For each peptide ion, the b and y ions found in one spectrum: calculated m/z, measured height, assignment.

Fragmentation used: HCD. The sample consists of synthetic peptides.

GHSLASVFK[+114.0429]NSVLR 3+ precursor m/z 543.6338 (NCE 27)
175.119 29 y1
195.088 42 b2
282.120 9 b3
288.203 20 y2
387.271 14 y3
415.746 30 y6²⁺
466.241 16 b5
474.303 44 y4
489.280 57 y7²⁺
521.277 18 b9²⁺
553.273 30 b6
582.330 6 y9²⁺
588.346 100 y5
617.849 11 y10²⁺
652.341 42 b7
717.907 20 y12²⁺
799.410 29 b8
830.484 44 y6
977.553 32 y7
1163.653 6 y9

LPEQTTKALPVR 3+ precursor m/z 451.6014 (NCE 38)
175.119 47 y1
186.124 9 y3²⁺
211.144 5 b2
274.187 6 y2
340.187 2 b3
342.232 4 y6²⁺
371.240 100 y3
392.756 2 y7²⁺
435.240 2 b8²⁺
443.279 6 y8²⁺
484.324 40 y4
507.309 6 y9²⁺
555.361 83 y5
569.293 1 b5
571.830 18 y10²⁺
620.356 15 y11²⁺
683.456 32 y6
784.504 32 y7
869.473 2 b8
885.552 34 y8
1013.610 17 y9
1142.653 8 y10

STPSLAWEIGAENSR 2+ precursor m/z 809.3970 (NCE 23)
189.087 2 b2
376.194 3 y3
486.256 3 b5
505.237 4 y4
557.293 7 b6
576.274 5 y5
633.295 24 y6
715.357 100 y13²⁺
743.372 5 b7
746.379 13 y7
872.415 6 b8
875.422 16 y8
985.499 5 b9
1042.520 2 b10
1061.501 25 y9
1132.538 20 y10
1245.622 2 y11
1332.654 1 y12
1429.707 3 y13

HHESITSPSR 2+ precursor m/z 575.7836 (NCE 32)
175.119 4 y1
275.125 55 b2
359.204 4 y3
404.168 5 b3
446.236 5 y4
491.200 2 b4
507.254 100 y9²⁺
547.283 11 y5
604.284 2 b5
660.367 7 y6
705.331 1 b6
747.400 45 y7
876.442 94 y8
1013.501 23 y9

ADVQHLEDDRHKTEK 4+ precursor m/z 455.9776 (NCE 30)
147.113 17 y1
187.071 24 b2
276.155 5 y2
286.140 2 b3
305.167 4 y7³⁺
377.203 8 y3
399.733 14 y6²⁺
457.246 73 y7²⁺
469.904 25 y11³⁺
505.298 4 y4
512.590 9 y12³⁺
514.760 10 y8²⁺
515.918 4 b13³⁺
545.613 36 y13³⁺
579.281 17 y9²⁺
583.955 95 y14³⁺
635.823 46 y10²⁺
642.357 3 y5
704.352 100 y11²⁺
768.382 18 y12²⁺
1157.555 5 y9
1270.639 3 y10

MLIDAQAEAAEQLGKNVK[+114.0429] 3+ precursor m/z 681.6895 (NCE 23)
245.132 45 b2
261.156 19 y1
358.216 8 b3
360.224 3 y2
386.737 1 y6²⁺
450.767 1 y7²⁺
473.243 4 b4
474.267 3 y3
544.280 2 b5
550.807 1 y9²⁺
586.325 1 y10²⁺
602.362 3 y4
650.846 2 y11²⁺
659.383 19 y5
672.339 3 b6
686.365 6 y12²⁺
743.376 2 b7
750.394 7 y13²⁺
772.468 8 y6
785.913 13 y14²⁺
842.422 3 b16²⁺
843.426 50 y15²⁺
872.418 3 b8
891.956 8 b17²⁺
899.968 100 y16²⁺
943.455 3 b9
956.510 16 y17²⁺
1014.492 2 b10
1029.569 3 y8
1100.606 2 y9
1171.643 2 y10
1271.594 2 b12

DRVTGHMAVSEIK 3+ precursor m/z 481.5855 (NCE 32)
147.113 40 y1
260.197 48 y2
272.135 3 b2
333.670 100 b6²⁺
389.239 1 y3
399.190 57 b7²⁺
434.708 93 b8²⁺
457.742 4 y8²⁺
472.251 4 b4
476.271 16 y4
484.243 34 b9²⁺
486.253 3 y9²⁺
527.759 23 b10²⁺
529.273 54 b5
575.340 23 y5
586.311 1 y11²⁺
592.280 20 b11²⁺
646.377 55 y6
666.332 67 b6
777.417 31 y7
797.372 6 b7
868.409 8 b8
967.478 2 b9
1183.552 6 b11

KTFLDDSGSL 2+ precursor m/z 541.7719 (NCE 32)
132.102 100 y1
219.134 72 y2
230.150 13 b2
377.218 12 b3
490.302 24 b4
605.329 24 b5
720.356 24 b6
807.388 11 b7
864.410 51 b8
951.442 70 b9

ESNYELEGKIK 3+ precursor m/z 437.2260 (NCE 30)
147.113 86 y1
217.082 10 b2
223.160 22 y4²⁺
260.197 31 y2
287.682 8 y5²⁺
331.125 10 b3
344.224 37 y6²⁺
388.292 6 y3
445.313 100 y4
490.277 41 y8²⁺
494.188 8 b4
547.298 25 y9²⁺
574.356 96 y5
590.814 8 y10²⁺
687.440 78 y6
816.483 33 y7
979.546 6 y8

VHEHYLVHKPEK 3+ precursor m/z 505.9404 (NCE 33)
147.113 28 y1
237.135 98 b2
252.122 5 b4²⁺
276.155 8 y2
319.685 32 y5²⁺
333.653 23 b5²⁺
366.177 28 b3
369.219 12 y6²⁺
373.208 100 y3
390.195 33 b6²⁺
425.761 7 y7²⁺
439.730 6 b7²⁺
501.303 38 y4
503.236 38 b4
507.293 8 y8²⁺
508.259 5 b8²⁺
572.307 16 b9²⁺
575.822 27 y9²⁺
620.833 1 b10²⁺
638.362 49 y5
640.343 53 y10²⁺
666.299 33 b5
685.354 14 b11²⁺
708.873 24 y11²⁺
737.430 34 y6
779.383 39 b6
850.515 18 y7
878.452 18 b7
1013.578 15 y8
1015.511 2 b8
1143.606 3 b9
1150.637 2 y9

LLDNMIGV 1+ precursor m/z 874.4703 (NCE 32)
175.108 2 y2
227.175 23 b2
288.192 8 y3
342.202 17 b3
419.232 2 y4
456.245 36 b4
587.286 100 b5
700.370 14 b6
757.391 2 b7

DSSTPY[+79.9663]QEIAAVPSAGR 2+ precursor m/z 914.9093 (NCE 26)
203.066 2 b2
232.140 2 y2
303.178 2 y3
390.210 2 y4
391.146 1 b4
487.262 100 y5
586.331 20 y6
657.368 15 y7
719.840 100 y13²⁺
728.405 23 y8
770.364 16 y14²⁺
813.880 2 y15²⁺
841.489 9 y9
970.532 6 y10
988.330 2 b8
1098.590 5 y11
1101.414 4 b9
1172.451 3 b10
1243.488 6 b11
1341.620 2 y12
1342.556 7 b12
1438.673 17 y13